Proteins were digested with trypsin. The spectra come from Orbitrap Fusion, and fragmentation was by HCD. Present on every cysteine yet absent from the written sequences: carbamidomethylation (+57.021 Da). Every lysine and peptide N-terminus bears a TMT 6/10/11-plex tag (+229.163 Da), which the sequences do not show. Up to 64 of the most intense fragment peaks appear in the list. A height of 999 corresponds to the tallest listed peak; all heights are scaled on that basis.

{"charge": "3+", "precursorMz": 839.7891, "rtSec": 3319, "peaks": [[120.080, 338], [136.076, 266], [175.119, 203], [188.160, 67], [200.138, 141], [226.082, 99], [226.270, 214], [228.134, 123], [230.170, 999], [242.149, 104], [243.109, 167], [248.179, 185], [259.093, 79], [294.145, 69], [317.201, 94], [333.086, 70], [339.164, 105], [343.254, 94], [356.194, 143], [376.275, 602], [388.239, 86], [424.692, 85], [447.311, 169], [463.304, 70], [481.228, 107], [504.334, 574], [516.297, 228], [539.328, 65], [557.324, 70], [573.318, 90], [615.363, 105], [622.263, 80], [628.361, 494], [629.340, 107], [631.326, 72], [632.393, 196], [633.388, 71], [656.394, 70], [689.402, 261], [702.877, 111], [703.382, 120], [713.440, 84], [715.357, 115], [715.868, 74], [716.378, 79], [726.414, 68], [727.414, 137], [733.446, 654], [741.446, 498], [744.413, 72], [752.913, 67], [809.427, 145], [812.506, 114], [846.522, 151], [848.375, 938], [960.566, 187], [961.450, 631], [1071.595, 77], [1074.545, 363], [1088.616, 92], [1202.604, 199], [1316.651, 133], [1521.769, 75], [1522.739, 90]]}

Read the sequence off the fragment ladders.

For the precursor at m/z 839.7891 in charge state 3+, the neutral mass is 2516.345 Da.

From the C-terminus, the y series, with water plus one proton (19.018) as its origin:
y1 376.275: +357.257 = K(+229.16)
y2 447.311: +71.036 = A
y3 504.334: +57.023 = G
y4 632.393: +128.059 = Q
y5 733.446: +101.053 = T
y6 846.522: +113.076 = L/I
y7 960.566: +114.044 = N
y8 1088.616: +128.050 = Q
Intact peptide (MH+) less the final y ion: 1428.74 = a stretch of undetermined residues

Stepping through the b ions from the N-terminus, beginning from a proton (1.007):
b1 317.201: +316.194 = S with the terminal +229.16
b2 388.239: +71.038 = A
b3 516.297: +128.058 = Q
b4 573.318: +57.021 = G
b6 848.375: +275.057 = tentatively C(+57.02) + D, order unknown
b7 961.450: +113.075 = L/I
b8 1074.545: +113.095 = L/I
b9 1202.604: +128.059 = Q
b10 1316.651: +114.047 = N

From b 1316.651, y 1088.616 and the neutral mass: 113.09 = L/I

The steps fix SAQG[gap 275.057]LLQNLQNLTQGAK, where a mass stands for residues that they leave open. Any L could be I.

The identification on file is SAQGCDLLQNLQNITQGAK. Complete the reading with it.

C[Carbamidomethyl]D weighs 275.058, for the gap of 275.057.
The peptide's calculated mass is 2516.342 Da.

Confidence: 0.99
Fragment ions: whole tag (230.170) | b6 (848.375) | y5 (733.446) | b7 (961.450) | y1 (376.275) | y3 (504.334) | b8 (1074.545) | b3 (516.297) | b9 (1202.604) | y4 (632.393) | y7 (960.566) | y2 (447.311) | QN internal (243.109) | y6 (846.522) | LQN internal (356.194) | NL-CO internal (200.138) | b10 (1316.651) | NL internal (228.134) | y4-NH3 (615.363) | LQ internal (242.149) | b1 (317.201) | y8 (1088.616) | b4 (573.318) | b2 (388.239) | y8-NH3 (1071.595) | GCD internal (333.086)